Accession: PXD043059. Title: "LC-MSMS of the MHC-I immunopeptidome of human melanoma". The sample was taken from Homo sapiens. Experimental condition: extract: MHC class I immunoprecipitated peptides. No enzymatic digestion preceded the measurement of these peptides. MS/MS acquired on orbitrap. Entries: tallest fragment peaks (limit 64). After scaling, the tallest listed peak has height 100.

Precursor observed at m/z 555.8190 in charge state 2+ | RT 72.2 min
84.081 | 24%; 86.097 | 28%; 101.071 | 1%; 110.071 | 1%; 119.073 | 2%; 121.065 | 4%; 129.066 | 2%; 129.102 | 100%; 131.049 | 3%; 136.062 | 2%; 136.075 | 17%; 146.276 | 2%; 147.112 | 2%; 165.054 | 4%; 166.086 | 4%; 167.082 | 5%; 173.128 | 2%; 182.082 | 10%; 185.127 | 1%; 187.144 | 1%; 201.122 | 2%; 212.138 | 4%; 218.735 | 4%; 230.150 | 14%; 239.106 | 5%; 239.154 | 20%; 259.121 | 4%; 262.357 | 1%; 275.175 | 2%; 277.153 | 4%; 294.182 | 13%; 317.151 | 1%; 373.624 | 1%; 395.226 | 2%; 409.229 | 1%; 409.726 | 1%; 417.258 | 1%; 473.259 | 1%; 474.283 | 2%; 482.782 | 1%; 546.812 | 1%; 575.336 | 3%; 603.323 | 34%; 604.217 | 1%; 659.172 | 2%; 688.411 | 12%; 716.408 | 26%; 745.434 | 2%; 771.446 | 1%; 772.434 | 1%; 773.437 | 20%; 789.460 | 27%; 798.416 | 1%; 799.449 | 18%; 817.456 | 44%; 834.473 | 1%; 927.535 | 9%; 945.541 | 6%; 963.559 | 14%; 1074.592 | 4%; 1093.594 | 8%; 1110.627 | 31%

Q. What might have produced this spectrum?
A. RFIGELTKF
Probability: 99%

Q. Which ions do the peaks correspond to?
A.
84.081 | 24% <imm. K-17>; 86.097 | 28% <imm. L/I>; 101.071 | 1% <n/a>; 110.071 | 1% <n/a>; 119.073 | 2% <n/a>; 121.065 | 4% <n/a>; 129.066 | 2% <n/a>; 129.102 | 100% <n/a>; 131.049 | 3% <n/a>; 136.062 | 2% <n/a>; 136.075 | 17% <n/a>; 146.276 | 2% <n/a>; 147.112 | 2% <n/a>; 165.054 | 4% <n/a>; 166.086 | 4% <y1>; 167.082 | 5% <n/a>; 173.128 | 2% <n/a>; 182.082 | 10% <n/a>; 185.127 | 1% <n/a>; 187.144 | 1% <n/a>; 201.122 | 2% <n/a>; 212.138 | 4% <n/a>; 218.735 | 4% <n/a>; 230.150 | 14% <n/a>; 239.106 | 5% <n/a>; 239.154 | 20% <n/a>; 259.121 | 4% <n/a>; 262.357 | 1% <n/a>; 275.175 | 2% <n/a>; 277.153 | 4% <y2-17>; 294.182 | 13% <y2>; 317.151 | 1% <n/a>; 373.624 | 1% <n/a>; 395.226 | 2% <y3>; 409.229 | 1% <b7(2+)>; 409.726 | 1% <n/a>; 417.258 | 1% <b3>; 473.259 | 1% <n/a>; 474.283 | 2% <b4>; 482.782 | 1% <n/a>; 546.812 | 1% <parent-18(2+)>; 575.336 | 3% <n/a>; 603.323 | 34% <b5>; 604.217 | 1% <n/a>; 659.172 | 2% <n/a>; 688.411 | 12% <a6>; 716.408 | 26% <b6>; 745.434 | 2% <n/a>; 771.446 | 1% <n/a>; 772.434 | 1% <n/a>; 773.437 | 20% <n/a>; 789.460 | 27% <y7-18>; 798.416 | 1% <n/a>; 799.449 | 18% <b7-18>; 817.456 | 44% <b7>; 834.473 | 1% <n/a>; 927.535 | 9% <b8-18>; 945.541 | 6% <b8>; 963.559 | 14% <n/a>; 1074.592 | 4% <n/a>; 1093.594 | 8% <n/a>; 1110.627 | 31% <parent>